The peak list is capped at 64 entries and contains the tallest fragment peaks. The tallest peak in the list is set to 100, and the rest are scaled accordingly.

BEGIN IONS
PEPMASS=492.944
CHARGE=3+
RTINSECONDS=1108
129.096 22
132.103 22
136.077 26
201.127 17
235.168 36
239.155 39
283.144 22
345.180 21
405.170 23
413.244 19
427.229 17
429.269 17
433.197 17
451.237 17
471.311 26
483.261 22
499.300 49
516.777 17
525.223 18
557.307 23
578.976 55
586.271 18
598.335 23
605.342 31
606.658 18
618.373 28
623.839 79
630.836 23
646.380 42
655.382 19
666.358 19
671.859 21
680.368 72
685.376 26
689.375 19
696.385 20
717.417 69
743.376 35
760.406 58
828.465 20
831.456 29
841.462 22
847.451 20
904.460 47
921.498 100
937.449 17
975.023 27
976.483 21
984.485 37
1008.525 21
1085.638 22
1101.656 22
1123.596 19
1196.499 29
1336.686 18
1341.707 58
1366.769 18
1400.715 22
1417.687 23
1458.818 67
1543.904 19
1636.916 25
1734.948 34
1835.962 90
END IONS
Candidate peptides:
  VTRAAFNSGKVDIV (99%)
Formula: C65H109N19O20
Bond coverage: 10 of 13
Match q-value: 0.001
Observed mass: 1475.810 Da
Annotation: 201.127 b2, 499.300 b5, 516.777 b10^2, 557.307 b11-H2O^2, 618.373 a6, 623.839 b12^2, 646.380 b6, 671.859 b13-NH3^2, 680.368 b13^2, 689.375 y13^2, 717.417 y7, 743.376 b7-NH3, 760.406 b7, 831.456 y8, 847.451 b8, 904.460 b9, 1341.707 b13-H2O

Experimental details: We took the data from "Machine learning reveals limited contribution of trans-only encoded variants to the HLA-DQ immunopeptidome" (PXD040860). The sample was prepared from Homo sapiens. Experimental condition: run type: fraction series; strain: IHW09043; material: HLA-homozygous B lymphoblastoid cells; medium: RPMI with 15% fetal bovine serum and sodium pyruvate; extract: HLA-DQ-bound peptides (SPVL3 antibody affinity eluate); fraction: RP-HPLC fraction 20. Was there a digestion step? No, the peptides were measured without protease treatment. Instrument | TripleTOF 5600.